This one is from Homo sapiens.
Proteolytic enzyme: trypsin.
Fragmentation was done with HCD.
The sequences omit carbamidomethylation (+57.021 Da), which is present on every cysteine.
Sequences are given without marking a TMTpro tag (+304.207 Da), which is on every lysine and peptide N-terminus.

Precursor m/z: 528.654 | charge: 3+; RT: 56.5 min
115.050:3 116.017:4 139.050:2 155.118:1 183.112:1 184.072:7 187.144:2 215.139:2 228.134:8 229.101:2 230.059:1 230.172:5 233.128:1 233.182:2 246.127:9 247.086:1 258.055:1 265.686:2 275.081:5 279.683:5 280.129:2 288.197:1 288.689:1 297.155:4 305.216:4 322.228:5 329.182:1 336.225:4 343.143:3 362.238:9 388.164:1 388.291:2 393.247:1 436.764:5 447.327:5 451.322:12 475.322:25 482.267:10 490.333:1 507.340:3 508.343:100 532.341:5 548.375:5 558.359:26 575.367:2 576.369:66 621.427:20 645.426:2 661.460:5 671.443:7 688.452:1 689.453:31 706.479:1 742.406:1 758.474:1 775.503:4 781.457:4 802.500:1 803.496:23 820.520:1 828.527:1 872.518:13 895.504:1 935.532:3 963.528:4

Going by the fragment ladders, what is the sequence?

The precursor has m/z 528.654 and charge 3+, which gives a neutral mass of 1582.940 Da.

Reading from the C-terminal end, the y series starts at water plus a proton (19.018):
y1 451.322: +432.304 = K(+304.21)
y2 508.343: +57.021 = G
y3 621.427: +113.084 = L/I
y4 781.457: +160.030 = C(+57.02)
y5 895.504: +114.047 = N
Final y -> MH+: 688.44 = a stretch that the mass alone does not identify

b series from the N-terminal end, starting value H+ (1.007):
b1 362.238: +361.231 = G with the terminal +304.21
b2 475.322: +113.084 = L/I
b3 576.369: +101.047 = T
b4 689.453: +113.084 = L/I
b5 803.496: +114.043 = N
b6 963.528: +160.032 = C(+57.02)
Last b ion to MH+ minus water: 602.41 = a stretch that the mass alone does not identify

The matched peptide is GLTLNCLGK, calculated mass 1582.936 Da. Telling L from I takes more than these masses.

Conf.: secure, 99%
Peak labels: 508.343 [y2], 576.369 [b3], 689.453 [b4], 558.359 [b3-H2O], 475.322 [b2], 803.496 [b5], 621.427 [y3], 451.322 [y1], 362.238 [b1], 228.134 [int. LN], 671.443 [b4-H2O], 447.327 [a2], 661.460 [a4], 548.375 [a3], 275.081 [int. NC], 305.216 [cleaved tag], 781.457 [y4], 963.528 [b6], 775.503 [a5], 935.532 [a6], 187.144 [int. LT-CO], 215.139 [int. LT], 895.504 [y5], 247.086 [int. NC-CO], 329.182 [int. TLN], 388.164 [int. LNC], 490.333 [y2-H2O]